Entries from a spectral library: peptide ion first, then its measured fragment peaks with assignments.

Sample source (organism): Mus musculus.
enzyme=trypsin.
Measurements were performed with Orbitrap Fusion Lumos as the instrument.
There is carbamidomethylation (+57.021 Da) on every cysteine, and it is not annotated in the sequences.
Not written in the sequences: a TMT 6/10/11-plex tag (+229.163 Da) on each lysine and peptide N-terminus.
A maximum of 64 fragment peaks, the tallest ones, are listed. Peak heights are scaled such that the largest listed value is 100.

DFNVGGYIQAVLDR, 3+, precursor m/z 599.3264
120.081 | 7 F immonium
136.076 | 100 Y immonium
143.118 | 4 internal-AV-CO
154.098 | 3
155.082 | 3
158.093 | 8 y1-NH3
159.092 | 4
171.113 | 5 internal-AV
172.109 | 3 internal-QA-CO
175.119 | 57 y1
178.302 | 4
182.093 | 3
185.165 | 3
193.098 | 6
200.104 | 7 internal-QA
201.124 | 4 internal-LD-CO
229.119 | 4 internal-LD
230.114 | 4
230.171 | 21 tag ion
242.151 | 5 internal-IQ
248.181 | 4
249.160 | 7
272.172 | 4
273.120 | 11 y2-NH3
273.213 | 3
278.114 | 5 internal-GGY
282.146 | 4
290.147 | 10 y2
299.172 | 8 internal-QAV
303.659 | 4
313.188 | 5 internal-IQA
330.682 | 4
342.196 | 7 y6-H2O(2+)
345.198 | 24 b1
353.193 | 3
376.277 | 8
381.703 | 4
386.204 | 7 y3-NH3
403.231 | 18 y3
458.282 | 3
464.271 | 10 a2
492.267 | 26 b2
502.300 | 18 y4
509.271 | 3 y9-NH3(2+)
573.336 | 34 y5
578.315 | 14 a3
606.310 | 86 b3
673.447 | 3
677.383 | 12 a4
683.384 | 6 y6-H2O
684.370 | 16 y6-NH3
701.395 | 38 y6
705.378 | 19 b4
762.399 | 19 b5
791.426 | 8 a6
802.394 | 4 b6-NH3
814.479 | 19 y7
819.421 | 74 b6
954.489 | 21 a7
982.483 | 25 b7
1034.561 | 4 y9
1035.567 | 4 y9 13C
1091.586 | 7 y10
1096.572 | 3
ID confidence: firm

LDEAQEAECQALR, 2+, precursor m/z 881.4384
133.043 | 7 C(cam) immonium
158.093 | 18 y1-NH3
175.119 | 68 y1
176.160 | 6
201.087 | 7 internal-EA
211.356 | 5
226.067 | 5
230.170 | 100 tag ion
241.082 | 8
245.078 | 9 internal-DE
271.177 | 13 y2-NH3
272.070 | 7
288.204 | 8 y2
289.097 | 13 internal-CQ
301.097 | 5
301.244 | 8
312.120 | 10
315.260 | 18 a1
329.147 | 8 internal-EAQ
329.239 | 9
329.685 | 6
343.255 | 17 b1
359.241 | 6 y3
360.135 | 10 internal-CQA
376.276 | 6
383.158 | 5
458.234 | 11
458.282 | 46 b2
473.328 | 6
473.984 | 5
487.300 | 6 y4
515.331 | 24
531.261 | 14
554.434 | 5
559.329 | 9 a3
583.440 | 5
587.324 | 30 b3
626.337 | 5
630.364 | 7 a4
647.330 | 17 y5
658.362 | 22 b4
758.422 | 7 a5
783.915 | 5
786.419 | 15 b5
804.427 | 6
845.420 | 5
846.428 | 8
847.409 | 18 y7
887.465 | 8 a6
915.461 | 24 b6
976.453 | 7 y8
986.500 | 18 b7
996.534 | 7
1018.320 | 5
1115.545 | 18 b8
1175.545 | 14 y10
1275.573 | 6 b9
1287.582 | 6
1304.589 | 18 y11
1419.617 | 16 y12
1587.716 | 10
1603.741 | 14
1604.735 | 26
1606.749 | 21
ID confidence: firm